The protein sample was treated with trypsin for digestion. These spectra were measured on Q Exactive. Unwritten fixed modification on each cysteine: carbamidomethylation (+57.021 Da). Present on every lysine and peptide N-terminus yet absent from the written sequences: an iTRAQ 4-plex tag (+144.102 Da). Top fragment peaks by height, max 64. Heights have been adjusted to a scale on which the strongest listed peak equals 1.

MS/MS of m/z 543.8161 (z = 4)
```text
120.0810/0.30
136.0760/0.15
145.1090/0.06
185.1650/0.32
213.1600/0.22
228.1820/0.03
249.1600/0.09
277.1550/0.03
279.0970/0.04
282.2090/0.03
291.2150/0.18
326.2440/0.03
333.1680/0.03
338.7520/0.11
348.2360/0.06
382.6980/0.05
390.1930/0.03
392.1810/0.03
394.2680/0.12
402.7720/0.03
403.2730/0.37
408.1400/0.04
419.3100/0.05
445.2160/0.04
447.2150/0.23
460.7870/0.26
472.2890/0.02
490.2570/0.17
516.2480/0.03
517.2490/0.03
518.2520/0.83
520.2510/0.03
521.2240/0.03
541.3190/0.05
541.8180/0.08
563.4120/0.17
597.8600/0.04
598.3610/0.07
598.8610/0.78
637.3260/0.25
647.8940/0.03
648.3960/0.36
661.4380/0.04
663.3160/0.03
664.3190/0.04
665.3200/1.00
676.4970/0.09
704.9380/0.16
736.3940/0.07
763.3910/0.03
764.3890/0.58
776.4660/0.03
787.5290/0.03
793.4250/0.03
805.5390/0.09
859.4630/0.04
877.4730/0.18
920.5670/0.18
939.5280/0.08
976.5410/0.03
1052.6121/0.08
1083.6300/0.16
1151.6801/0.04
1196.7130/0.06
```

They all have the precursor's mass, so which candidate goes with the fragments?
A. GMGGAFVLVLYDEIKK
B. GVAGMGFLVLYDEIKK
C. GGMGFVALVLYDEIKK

A, sequence GMGGAFVLVLYDEIKK. b and y ion matches: 22 for A, 17 for B and 19 for C.

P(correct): 99%
Assigned peaks: b6 at 665.3200 | b5 at 518.2520 | y7^2 at 598.8610 | b7 at 764.3890 | y4^2 at 403.2730 | y8^2 at 648.3960 | int. VL-28 at 185.1650 | F immonium at 120.0810 | y5^2 at 460.7870 | a6 at 637.3260 | b4 at 447.2150 | int. VL at 213.1600 | b8 at 877.4730 | y5 at 920.5670 | y1 at 291.2150 | a5 at 490.2570 | y2 at 563.4120 | y6 at 1083.6300 | y9^2 at 704.9380 | Y immonium at 136.0760 | y4-18^2 at 394.2680 | y3^2 at 338.7520 | y4 at 805.5390 | int. LY-28 at 249.1600 | y3 at 676.4970 | a7 at 736.3940 | y7 at 1196.7130 | tag ion at 145.1090 | b8-18 at 859.4630 | int. YD at 279.0970 | int. YDE at 408.1400 | b2 at 333.1680 | int. LYD at 392.1810 | b3 at 390.1930 | b9 at 976.5410 | y4-18 at 787.5290 | y2^2 at 282.2090 | int. LVL at 326.2440 | int. LYDE at 521.2240 | int. LY at 277.1550